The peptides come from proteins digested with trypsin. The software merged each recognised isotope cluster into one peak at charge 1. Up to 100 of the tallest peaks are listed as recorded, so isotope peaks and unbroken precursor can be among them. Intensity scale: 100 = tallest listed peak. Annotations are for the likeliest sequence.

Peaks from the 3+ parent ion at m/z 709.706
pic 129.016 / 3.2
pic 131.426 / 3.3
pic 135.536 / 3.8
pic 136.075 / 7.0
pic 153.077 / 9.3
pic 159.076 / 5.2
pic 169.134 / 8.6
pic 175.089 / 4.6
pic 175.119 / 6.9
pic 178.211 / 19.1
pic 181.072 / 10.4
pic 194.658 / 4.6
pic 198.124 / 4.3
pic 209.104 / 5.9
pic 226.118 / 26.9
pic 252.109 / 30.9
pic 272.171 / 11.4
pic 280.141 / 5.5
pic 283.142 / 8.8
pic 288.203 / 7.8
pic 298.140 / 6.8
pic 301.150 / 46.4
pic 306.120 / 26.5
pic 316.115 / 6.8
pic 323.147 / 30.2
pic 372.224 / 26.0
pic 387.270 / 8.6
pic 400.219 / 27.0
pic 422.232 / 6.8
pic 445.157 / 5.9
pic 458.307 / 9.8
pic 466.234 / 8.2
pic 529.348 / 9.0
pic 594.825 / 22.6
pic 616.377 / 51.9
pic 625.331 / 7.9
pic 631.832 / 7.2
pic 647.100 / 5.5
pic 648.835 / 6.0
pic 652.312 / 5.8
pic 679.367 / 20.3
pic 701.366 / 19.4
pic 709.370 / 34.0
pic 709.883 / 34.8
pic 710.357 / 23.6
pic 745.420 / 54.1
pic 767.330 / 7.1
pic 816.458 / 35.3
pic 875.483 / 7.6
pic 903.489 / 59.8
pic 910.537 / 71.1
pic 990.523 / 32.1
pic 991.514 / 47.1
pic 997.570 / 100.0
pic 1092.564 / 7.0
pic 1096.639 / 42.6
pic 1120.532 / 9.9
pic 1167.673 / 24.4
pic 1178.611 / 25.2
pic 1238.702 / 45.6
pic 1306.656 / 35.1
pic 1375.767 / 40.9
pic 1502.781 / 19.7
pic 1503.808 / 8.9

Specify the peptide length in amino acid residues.
Length: 22 residues.

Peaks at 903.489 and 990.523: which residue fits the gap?
A difference of 87.034 is observed; it matches serine (S), residue mass 87.032.

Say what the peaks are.
y1 +R (175.119) | y2 +L (288.203) | y3 +V (387.270) | y4 +A (458.307) | y5 +A (529.348) | y6 +S (616.377) | y7 +E (745.420) | y8 +A (816.458) | y9 +S (903.489) | y10 +S (990.523) | y12 +ST (1178.611) | y14 +GA (1306.656) | y16 +PV (1502.781) | b3 +VSN (301.150) | b4 +V (400.219) | b6 +PQ (625.331) | b3-H2O (283.142) | a4 (372.224)

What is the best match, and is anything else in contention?
VSNVPQPVGASTSSAESAAVLR (99%)

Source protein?
Uncharacterized protein LOC113500997 isoform X1 (LOC113500997, A0A7E5WC76, Trichoplusia ni), residues 49 to 70.

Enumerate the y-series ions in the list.
y1, y2, y3, y4, y5, y6, y7, y8, y9, y10, y12, y14 and y16.

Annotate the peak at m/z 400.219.
Identity of m/z 400.219: b4 - the first 4 residues (VSNV), charge 1+.

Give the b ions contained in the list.
b3, b4 and b6.